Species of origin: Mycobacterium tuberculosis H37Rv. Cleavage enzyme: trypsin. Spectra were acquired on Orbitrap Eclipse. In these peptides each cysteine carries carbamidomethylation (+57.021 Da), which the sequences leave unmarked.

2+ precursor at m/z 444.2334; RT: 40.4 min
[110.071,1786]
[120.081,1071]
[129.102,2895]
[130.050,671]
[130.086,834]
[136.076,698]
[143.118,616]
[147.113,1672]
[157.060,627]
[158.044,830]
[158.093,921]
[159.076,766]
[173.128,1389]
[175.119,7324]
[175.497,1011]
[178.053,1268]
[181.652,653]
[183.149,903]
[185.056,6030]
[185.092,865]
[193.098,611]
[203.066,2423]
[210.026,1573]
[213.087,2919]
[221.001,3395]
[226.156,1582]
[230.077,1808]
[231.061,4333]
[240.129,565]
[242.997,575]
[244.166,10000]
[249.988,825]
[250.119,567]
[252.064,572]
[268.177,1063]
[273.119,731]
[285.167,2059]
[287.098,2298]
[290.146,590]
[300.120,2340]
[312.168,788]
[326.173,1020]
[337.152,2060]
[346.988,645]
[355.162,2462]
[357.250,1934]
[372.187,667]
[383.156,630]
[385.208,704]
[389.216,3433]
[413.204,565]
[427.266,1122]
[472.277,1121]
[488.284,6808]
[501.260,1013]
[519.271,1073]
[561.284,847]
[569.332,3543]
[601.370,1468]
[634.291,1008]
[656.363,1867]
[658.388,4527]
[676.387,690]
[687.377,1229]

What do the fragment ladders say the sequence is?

With m/z 444.2334 and charge 2+, the precursor has a neutral mass of 886.452 Da.

We read the y series from the C-terminus, starting from water plus a proton (19.018):
y1 175.119: +156.101 = R
y2 290.146: +115.027 = D
y3 389.216: +99.070 = V
y4 488.284: +99.068 = V
y5 601.370: +113.086 = L/I
y6 658.388: +57.018 = G
Interval from the last y ion to the full peptide (MH+): 229.07 = perhaps D + N (order unknown)

b ladder as read from the N-terminus, with a proton (1.007) as the base:
b2 230.077: +229.070 = perhaps D + N (order unknown)
b3 287.098: +57.021 = G

What the steps support is <gap 229.070>GLVVDR; they leave the rest open. I and L are not distinguished.

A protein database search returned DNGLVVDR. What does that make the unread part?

The gap of 229.070 is DN, calculated 229.070.
Total: 886.451 Da calculated, 886.452 Da from the precursor.

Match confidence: firm, 99%
Fragment assignments: 175.12 -> y1 | 488.28 -> y4 | 658.39 -> y6 | 389.22 -> y3 | 287.10 -> b3 | 230.08 -> b2 | 601.37 -> y5 | 158.09 -> y1-17 | 273.12 -> y2-17 | 372.19 -> y3-17 | 383.16 -> b4-17 | 290.15 -> y2
Likely interfering peptide: DDSPDLPK (2+, m/z 443.71): 147.11 -> y1 | 231.06 -> b2 | 244.17 -> y2 | 357.25 -> y3 | 472.28 -> y4 | 569.33 -> y5 | 656.36 -> y6